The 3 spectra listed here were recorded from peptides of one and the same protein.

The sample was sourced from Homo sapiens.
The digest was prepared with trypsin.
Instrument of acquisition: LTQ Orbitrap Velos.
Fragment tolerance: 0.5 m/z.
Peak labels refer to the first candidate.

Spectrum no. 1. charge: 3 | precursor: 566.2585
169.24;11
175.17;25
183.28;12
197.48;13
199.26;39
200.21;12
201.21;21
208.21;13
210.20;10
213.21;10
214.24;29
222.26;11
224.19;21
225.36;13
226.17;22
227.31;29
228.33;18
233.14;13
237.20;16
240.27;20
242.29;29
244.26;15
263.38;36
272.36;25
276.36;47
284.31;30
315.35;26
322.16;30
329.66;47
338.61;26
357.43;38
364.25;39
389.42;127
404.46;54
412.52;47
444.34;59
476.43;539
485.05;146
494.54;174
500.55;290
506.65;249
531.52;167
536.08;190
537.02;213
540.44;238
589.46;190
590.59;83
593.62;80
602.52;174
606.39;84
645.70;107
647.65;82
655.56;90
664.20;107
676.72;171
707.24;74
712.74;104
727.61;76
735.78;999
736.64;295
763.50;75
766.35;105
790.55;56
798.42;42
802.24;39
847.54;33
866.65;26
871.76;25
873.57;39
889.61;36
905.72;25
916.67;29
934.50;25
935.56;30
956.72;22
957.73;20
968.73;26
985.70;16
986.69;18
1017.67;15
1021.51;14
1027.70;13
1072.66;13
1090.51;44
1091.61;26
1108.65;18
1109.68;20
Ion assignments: 175.17 -> y1, 214.24 -> b3-H2O, 276.36 -> y2, 389.42 -> y3, 476.43 -> y4, 589.46 -> y5, 590.59 -> y5 isotope, 602.52 -> b14-H2O^2, 606.39 -> b7, 647.65 -> y13^2, 676.72 -> y6, 763.50 -> y7, 790.55 -> b9, 847.54 -> b10, 889.61 -> y9-H2O, 934.50 -> b11, 1021.51 -> b12, 1090.51 -> b13-H2O
Potential peptides: {"GSSGDSDSPGSSSLSLTR": 0.99}

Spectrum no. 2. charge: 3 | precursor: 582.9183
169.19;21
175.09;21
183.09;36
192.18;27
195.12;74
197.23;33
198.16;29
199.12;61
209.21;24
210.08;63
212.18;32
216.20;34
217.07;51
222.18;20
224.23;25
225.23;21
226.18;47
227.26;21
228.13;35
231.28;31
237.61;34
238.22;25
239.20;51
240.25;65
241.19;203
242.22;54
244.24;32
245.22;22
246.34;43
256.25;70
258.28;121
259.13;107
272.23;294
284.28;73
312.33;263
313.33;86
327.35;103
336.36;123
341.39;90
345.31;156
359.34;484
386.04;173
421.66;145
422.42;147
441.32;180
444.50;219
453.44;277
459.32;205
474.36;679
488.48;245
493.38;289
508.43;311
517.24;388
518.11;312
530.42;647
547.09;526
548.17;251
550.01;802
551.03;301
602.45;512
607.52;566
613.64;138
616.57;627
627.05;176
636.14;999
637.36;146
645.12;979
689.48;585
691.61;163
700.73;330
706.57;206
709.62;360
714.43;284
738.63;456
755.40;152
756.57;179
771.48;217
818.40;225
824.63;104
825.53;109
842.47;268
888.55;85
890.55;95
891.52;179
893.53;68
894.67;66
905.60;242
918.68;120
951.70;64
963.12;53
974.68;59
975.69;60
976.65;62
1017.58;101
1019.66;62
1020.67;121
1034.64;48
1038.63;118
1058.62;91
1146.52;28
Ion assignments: 272.23 -> y2, 312.33 -> b3-H2O, 345.31 -> y6^2, 359.34 -> y3, 421.66 -> b9^2, 441.32 -> b4-H2O, 444.50 -> y8-H2O^2, 453.44 -> y8^2, 459.32 -> b4, 474.36 -> y4, 517.24 -> y10^2, 602.45 -> y5, 616.57 -> y12^2, 645.12 -> y13^2, 689.48 -> y6, 709.62 -> y14^2, 714.43 -> b7, 738.63 -> b15^2, 771.48 -> b8, 818.40 -> y7, 842.47 -> b9, 905.60 -> y8, 976.65 -> y9, 1058.62 -> b11
Potential peptides: {"EAEEGPTGASESQDSPR": 0.99}

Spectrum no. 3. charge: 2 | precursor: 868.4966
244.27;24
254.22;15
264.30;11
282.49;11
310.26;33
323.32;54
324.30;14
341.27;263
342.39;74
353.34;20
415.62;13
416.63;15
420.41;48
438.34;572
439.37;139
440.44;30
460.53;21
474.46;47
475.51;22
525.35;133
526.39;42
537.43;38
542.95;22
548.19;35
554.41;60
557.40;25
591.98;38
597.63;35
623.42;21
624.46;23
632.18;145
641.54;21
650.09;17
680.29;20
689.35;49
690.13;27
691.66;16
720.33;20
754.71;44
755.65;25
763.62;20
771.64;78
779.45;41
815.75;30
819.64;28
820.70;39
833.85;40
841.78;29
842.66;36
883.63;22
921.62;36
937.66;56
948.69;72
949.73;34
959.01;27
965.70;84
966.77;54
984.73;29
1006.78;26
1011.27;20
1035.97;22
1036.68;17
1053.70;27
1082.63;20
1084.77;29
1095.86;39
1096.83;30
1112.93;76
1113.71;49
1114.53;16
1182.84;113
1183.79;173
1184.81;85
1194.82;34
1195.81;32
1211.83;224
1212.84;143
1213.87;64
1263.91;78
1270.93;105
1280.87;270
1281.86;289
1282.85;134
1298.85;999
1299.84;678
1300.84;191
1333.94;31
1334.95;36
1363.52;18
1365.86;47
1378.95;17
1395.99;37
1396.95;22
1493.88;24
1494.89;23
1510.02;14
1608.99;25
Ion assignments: 244.27 -> y2, 323.32 -> y3-H2O, 341.27 -> y3, 420.41 -> y4-H2O, 438.34 -> y4, 439.37 -> y4 isotope, 525.35 -> y5, 537.43 -> b5-NH3, 554.41 -> b5, 591.98 -> y11^2, 623.42 -> a6, 624.46 -> y6, 771.64 -> y7, 779.45 -> b7, 937.66 -> a9, 948.69 -> b9-NH3, 949.73 -> b9-NH3 isotope, 965.70 -> b9, 966.77 -> b9 isotope, 1084.77 -> a10, 1095.86 -> b10-NH3, 1096.83 -> b10-NH3 isotope, 1112.93 -> b10, 1182.84 -> y11, 1183.79 -> a11, 1194.82 -> b11-NH3, 1195.81 -> b11-NH3 isotope, 1211.83 -> b11, 1212.84 -> b11 isotope, 1270.93 -> a12, 1280.87 -> b12-H2O, 1281.86 -> b12-NH3, 1282.85 -> b12-NH3 isotope, 1298.85 -> b12, 1299.84 -> b12 isotope, 1395.99 -> b13, 1396.95 -> b13 isotope
Potential peptides: {"QVAVRPQSVFVSPPPK": 0.99}

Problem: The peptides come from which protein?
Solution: SH3 and PX domain-containing protein 2A (SH3PXD2A, Q5TCZ1).

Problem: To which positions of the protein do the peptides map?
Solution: EAEEGPTGASESQDSPR (533-549), GSSGDSDSPGSSSLSLTR (637-654), QVAVRPQSVFVSPPPK (974-989).

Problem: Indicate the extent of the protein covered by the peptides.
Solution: Together they cover 51 out of 1133 residues (5%).